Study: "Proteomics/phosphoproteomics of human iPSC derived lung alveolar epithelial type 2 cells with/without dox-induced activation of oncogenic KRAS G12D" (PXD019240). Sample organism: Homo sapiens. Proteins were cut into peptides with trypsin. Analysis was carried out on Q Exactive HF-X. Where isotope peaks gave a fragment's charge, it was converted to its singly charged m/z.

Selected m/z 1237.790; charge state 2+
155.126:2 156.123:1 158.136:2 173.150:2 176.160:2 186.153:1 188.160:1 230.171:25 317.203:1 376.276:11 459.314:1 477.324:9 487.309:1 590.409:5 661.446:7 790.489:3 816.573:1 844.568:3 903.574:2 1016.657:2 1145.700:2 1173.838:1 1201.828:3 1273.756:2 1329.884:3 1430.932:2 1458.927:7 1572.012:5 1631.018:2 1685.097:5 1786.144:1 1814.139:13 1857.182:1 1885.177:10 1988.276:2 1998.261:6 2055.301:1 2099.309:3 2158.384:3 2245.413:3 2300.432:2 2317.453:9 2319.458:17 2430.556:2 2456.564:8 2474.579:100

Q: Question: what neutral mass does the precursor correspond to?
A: The calculation (m/z − 1.00728) × 2 returns 2473.565 Da.

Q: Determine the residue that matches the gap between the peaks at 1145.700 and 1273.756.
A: Observed 128.056, residue mass 128.059, matched to glutamine (Q).

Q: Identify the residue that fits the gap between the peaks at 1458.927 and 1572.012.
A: The interval measures 113.085 and matches leucine or isoleucine (L/I), residue mass 113.084.

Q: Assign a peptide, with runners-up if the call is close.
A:
1. (tmt)-SGLK(tmt)K(tmt)QELLEALTK(tmt) (0.99)

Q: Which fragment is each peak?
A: 230.171 -> whole tag, 317.203 -> b(1), 376.276 -> y(1), 459.314 -> a(3), 477.324 -> y(2), 487.309 -> b(3), 590.409 -> y(3), 661.446 -> y(4), 790.489 -> y(5), 816.573 -> a(4), 844.568 -> b(4), 903.574 -> y(6), 1016.657 -> y(7), 1145.700 -> y(8), 1173.838 -> a(5), 1201.828 -> b(5), 1273.756 -> y(9), 1329.884 -> b(6), 1430.932 -> a(7), 1458.927 -> b(7), 1572.012 -> b(8), 1631.018 -> y(10), 1685.097 -> b(9), 1786.144 -> a(10), 1814.139 -> b(10), 1857.182 -> a(11), 1885.177 -> b(11), 1988.276 -> y(11), 1998.261 -> b(12), 2099.309 -> b(13), 2158.384 -> y(13), 2474.579 -> parent

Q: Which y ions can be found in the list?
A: y1, y2, y3, y4, y5, y6, y7, y8, y9, y10, y11 and y13.